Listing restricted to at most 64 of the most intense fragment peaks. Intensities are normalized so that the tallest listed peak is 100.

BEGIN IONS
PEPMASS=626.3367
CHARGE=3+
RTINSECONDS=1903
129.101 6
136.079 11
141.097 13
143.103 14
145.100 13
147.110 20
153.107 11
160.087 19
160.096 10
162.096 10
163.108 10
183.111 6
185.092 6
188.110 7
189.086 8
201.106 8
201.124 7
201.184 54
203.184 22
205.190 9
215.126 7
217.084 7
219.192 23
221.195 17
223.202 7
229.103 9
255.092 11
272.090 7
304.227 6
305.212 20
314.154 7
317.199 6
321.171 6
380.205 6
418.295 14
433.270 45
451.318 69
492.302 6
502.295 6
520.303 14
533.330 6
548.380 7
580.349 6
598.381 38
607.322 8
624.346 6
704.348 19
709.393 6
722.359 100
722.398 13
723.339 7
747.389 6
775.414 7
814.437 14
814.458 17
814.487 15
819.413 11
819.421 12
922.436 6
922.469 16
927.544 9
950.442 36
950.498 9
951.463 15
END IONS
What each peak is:
451.318 → y1 +K[+304.2054]
598.381 → y2 +F
814.458 → y4 +SE
927.544 → y5 +L
433.270 → b1 +[+304.2054]-Q
520.303 → b2 +S
722.359 → b4 +SD
819.413 → b5 +P
950.442 → b6 +M
502.295 → b2-H2O
704.348 → b4-H2O
492.302 → a2
305.212 → whole tag
Interpretation: [+304.2054]-QSSDPMLSEFK[+304.2054]
How sure: 0.99
Lower-ranked matches: n/a
Monoisotopic mass: 1875.9862 Da; Precursor mass error: +1.1 ppm; Intensity explained: 41%; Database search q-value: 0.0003; Protein match: Rho guanine nucleotide exchange factor 1 (Arhgef1, Q61210); Protein's organism: Mus musculus; Residues whose order the peaks leave open: S3-D4, S8-E9

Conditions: The biological source of the sample is Mus musculus. Experimental condition: material: cultured fibroblast cells; time: 24 h treatment; medium: DMEM with 10% fetal bovine serum; mixed in run: normal NIH-3T3 and Ras-transformed NIH-3T3 cells treated with vehicle (DMSO), geldanamycin, PU-H71 or pochoxime A. Peptides were produced with trypsin as the protease. Measured on TripleTOF 5600.